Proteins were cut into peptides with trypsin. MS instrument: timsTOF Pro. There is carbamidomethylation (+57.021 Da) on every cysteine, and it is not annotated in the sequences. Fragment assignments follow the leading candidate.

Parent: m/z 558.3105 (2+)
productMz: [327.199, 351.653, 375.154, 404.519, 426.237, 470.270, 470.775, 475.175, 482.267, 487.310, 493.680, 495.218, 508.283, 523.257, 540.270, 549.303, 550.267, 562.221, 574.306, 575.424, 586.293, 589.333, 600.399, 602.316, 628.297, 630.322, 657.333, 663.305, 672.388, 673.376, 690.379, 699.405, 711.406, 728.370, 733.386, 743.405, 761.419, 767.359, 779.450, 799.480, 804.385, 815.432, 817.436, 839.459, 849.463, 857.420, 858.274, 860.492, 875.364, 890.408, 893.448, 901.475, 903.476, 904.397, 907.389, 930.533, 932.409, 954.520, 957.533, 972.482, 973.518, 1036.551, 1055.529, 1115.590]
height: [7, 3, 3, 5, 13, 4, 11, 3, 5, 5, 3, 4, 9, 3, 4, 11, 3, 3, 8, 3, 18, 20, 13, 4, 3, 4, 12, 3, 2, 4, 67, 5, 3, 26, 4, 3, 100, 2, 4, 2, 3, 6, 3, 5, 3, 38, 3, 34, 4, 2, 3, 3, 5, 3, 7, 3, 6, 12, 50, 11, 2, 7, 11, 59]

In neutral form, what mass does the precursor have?
The calculation (m/z − 1.00728) × 2 returns 1114.606 Da.

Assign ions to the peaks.
426.237 → b5
470.270 → y9-H2O 2+
549.303 → parent-H2O 2+
589.333 → y5
690.379 → y6
743.405 → y7-H2O
761.419 → y7
860.492 → y8
957.533 → y9

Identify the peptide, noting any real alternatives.
* TGPVATAETIR: 0.99
Apparently also in the isolation window: IFEAAPQDAR (2+, m/z 559.29): y5 586.293, y6 657.333, y7 728.370, y8 857.420